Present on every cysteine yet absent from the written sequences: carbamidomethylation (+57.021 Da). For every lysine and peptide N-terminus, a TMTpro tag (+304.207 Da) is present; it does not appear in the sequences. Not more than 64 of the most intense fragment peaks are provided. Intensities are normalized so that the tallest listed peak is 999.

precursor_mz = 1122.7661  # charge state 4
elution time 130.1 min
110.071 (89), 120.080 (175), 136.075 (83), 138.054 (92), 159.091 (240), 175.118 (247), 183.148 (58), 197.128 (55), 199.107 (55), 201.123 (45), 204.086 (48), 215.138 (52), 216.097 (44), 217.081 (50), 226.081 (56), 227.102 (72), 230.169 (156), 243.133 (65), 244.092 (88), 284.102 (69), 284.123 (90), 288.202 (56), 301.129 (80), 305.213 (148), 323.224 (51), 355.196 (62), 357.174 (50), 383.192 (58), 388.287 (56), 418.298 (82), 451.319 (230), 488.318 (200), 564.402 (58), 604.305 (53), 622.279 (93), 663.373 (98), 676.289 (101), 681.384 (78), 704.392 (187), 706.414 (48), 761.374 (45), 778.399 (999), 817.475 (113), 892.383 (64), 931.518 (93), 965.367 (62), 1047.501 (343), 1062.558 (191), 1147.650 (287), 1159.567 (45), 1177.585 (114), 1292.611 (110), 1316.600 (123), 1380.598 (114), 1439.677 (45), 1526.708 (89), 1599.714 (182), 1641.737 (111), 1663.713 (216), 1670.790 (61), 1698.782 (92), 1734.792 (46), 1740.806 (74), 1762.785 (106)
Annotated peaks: y(1) +R 175.12; y(2) +L 288.20; y(4) +SL 488.32; y(6) +SE 704.39; y(7) +L 817.48; y(8) +N 931.52; y(9) +M 1062.56; y(10) +D 1177.59; y(11) +D 1292.61; y(12) +F 1439.68; y(13) +S 1526.71; y(14) +D 1641.74; y(15) +V 1740.81; b(3) +SRD 663.37; b(4) +N(+0.98) 778.40; b(7) +GPD 1047.50; b(10) +GM(+15.99)E 1380.60; b(13) +PEG 1663.71; b(14) +V 1762.79; y(10)-H2O 1159.57; b(4)-NH3 761.37; b(10)-CH4SO 1316.60; b(13)-CH4SO 1599.71; b(14)-CH4SO 1698.78; a(14) 1734.79; int. EP-CO 199.11; int. LS 201.12; int. IE-CO 215.14; int. NE-CO 216.10; int. ES 217.08; int. NE-H2O 226.08; int. EP 227.10; int. IE 243.13; int. NE 244.09; int. PEG 284.12; int. NW 301.13; int. NEI 357.17; int. PEGV 383.19; Imm-F 120.08; Imm-W 159.09; tag ion 305.21
Call: SRDN(+0.98)GPDGM(+15.99)EPEGVIESNWNEIVDSFDDMNLSESLLR [strong, 95%]
Mods: deamidation on N4 and oxidation on M9
Chemical formula: C182[13C]7H292N48[15N]2O72S2
Calculated mass: 4487.0342 Da
Share of listed intensity explained: 73%
Cleavages seen: 19 of 36
Protein match: Eukaryotic initiation factor 4A-I (Eif4a1, P60843)
Stretches of unproven order: S1-D3, G5-D7, G8-E10, P11-G13, I15-I22, S32-E33, S34-L35

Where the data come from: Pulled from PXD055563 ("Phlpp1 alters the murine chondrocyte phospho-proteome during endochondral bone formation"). The sample is from Mus musculus. Digest: trypsin. Spectrometer: Orbitrap Fusion Lumos.